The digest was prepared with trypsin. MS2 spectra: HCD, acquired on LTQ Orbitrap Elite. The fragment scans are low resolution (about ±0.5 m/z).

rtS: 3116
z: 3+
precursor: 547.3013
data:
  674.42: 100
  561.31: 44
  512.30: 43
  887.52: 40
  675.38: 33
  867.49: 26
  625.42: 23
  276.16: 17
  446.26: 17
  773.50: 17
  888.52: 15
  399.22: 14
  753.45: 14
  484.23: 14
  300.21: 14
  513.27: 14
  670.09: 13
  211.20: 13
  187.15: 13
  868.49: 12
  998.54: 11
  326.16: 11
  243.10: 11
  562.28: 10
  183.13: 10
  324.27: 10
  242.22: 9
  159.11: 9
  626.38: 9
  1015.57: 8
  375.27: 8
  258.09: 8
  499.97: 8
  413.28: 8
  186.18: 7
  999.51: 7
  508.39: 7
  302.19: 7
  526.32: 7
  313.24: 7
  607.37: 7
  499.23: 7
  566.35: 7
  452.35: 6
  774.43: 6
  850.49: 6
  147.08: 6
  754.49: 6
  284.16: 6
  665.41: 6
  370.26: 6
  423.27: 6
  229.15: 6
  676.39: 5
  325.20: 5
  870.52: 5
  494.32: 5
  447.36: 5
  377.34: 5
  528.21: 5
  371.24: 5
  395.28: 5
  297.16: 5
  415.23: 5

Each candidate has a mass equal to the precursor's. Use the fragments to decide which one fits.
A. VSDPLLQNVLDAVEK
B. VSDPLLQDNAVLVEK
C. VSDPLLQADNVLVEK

Choose A, VSDPLLQNVLDAVEK.

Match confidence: confident, 99%
Peaks accounted for:
147.08  y1
276.16  y2
375.27  y3
446.26  y4
561.31  y5
674.42  y6
773.50  y7
887.52  y8
1015.57  y9
508.39  y9^2
670.09  y12^2
187.15  b2
302.19  b3
399.22  b4
512.30  b5
625.42  b6
753.45  b7
377.34  b7^2
867.49  b8
258.09  y2-18
870.52  y8-17
998.54  y9-17
284.16  b3-18
494.32  b5-18
607.37  b6-18
850.49  b8-17
159.11  a2
484.23  b9^2 or a5
447.36  y4+i
513.27  b5+i
562.28  y5+i
626.38  b6+i
675.38  y6+i
754.49  b7+i
774.43  y7+i
868.49  b8+i
888.52  y8+i
999.51  y9-17+i